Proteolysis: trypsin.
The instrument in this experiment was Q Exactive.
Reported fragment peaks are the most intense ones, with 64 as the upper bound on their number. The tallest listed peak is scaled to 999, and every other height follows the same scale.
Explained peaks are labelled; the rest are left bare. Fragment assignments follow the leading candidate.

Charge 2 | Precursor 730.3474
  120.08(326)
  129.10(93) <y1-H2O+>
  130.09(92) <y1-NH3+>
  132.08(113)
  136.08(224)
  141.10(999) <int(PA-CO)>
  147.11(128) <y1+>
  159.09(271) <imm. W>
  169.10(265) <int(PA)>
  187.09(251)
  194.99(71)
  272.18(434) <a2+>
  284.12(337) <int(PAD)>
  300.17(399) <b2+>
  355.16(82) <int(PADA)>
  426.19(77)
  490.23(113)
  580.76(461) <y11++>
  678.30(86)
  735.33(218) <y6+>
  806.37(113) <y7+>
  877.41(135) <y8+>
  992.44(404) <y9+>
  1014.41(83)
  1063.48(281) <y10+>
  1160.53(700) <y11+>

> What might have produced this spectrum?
{"LWPADAAAQEEMK": "99%"}